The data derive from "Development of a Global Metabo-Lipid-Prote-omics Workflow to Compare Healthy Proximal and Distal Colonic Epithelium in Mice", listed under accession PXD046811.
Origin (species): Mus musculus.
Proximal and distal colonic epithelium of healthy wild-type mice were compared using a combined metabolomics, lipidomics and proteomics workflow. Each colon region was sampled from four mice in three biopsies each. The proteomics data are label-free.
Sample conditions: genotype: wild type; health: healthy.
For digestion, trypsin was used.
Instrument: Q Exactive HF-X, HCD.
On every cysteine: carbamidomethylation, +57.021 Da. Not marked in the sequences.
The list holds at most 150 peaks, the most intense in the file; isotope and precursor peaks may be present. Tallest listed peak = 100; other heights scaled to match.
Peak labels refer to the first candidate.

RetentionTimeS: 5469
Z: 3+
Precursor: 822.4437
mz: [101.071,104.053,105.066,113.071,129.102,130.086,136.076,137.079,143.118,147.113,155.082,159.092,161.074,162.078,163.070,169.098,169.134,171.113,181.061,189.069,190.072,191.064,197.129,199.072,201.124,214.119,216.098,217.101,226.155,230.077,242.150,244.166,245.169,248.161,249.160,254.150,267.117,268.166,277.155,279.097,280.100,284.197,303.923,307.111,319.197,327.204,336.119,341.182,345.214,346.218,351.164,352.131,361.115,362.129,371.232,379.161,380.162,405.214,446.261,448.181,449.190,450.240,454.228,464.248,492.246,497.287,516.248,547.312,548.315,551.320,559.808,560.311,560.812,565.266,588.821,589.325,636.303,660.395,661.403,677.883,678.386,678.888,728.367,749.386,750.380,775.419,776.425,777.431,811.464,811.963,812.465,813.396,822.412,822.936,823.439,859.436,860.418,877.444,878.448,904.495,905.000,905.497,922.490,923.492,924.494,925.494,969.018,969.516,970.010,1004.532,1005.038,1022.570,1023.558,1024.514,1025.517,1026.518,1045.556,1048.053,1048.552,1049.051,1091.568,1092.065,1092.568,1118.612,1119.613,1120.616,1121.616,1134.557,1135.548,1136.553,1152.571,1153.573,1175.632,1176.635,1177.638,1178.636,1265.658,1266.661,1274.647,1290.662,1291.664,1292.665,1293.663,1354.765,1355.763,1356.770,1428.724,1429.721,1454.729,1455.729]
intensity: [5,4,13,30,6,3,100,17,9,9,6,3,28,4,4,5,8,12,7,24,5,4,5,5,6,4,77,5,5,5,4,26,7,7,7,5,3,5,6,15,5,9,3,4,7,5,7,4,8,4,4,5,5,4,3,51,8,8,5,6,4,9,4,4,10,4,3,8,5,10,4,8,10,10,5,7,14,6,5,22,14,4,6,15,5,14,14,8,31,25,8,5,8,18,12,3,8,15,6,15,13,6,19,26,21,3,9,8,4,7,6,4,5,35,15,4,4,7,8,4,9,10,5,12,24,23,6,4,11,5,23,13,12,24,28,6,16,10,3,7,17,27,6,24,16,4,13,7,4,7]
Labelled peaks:
mz,ion
551.32,y5+
1045.56,y9+
1354.77,y12+
677.88,y12++
811.46,y15++
904.50,y17++
969.02,y18++
1004.53,y19++
1048.05,y20++
1091.57,y21++
171.11,b2+
284.20,b3+
371.23,b4+
143.12,a2+
101.07,imm. Q
678.39,y12++ iso1
678.89,y12++ iso2
811.96,y15++ iso1
812.47,y15++ iso2
905.00,y17++ iso1
905.50,y17++ iso2
969.52,y18++ iso1
970.01,y18++ iso2
1005.04,y19++ iso1
1048.55,y20++ iso1
1049.05,y20++ iso2
1092.07,y21++ iso1
1092.57,y21++ iso2
1355.76,y12+ iso1
1356.77,y12+ iso2
Call: GLLSSAEGEPAVPVLSNHRPPQPL (90%)
Theoretical neutral mass: 2464.3074 Da
Precursor error: +0.7 ppm
Bonds covered: 10 of 23
Protein: Carbonic anhydrase 1 (Ca1, P13634)
Position in protein: 229-252
Specificity: one end was not made by the enzyme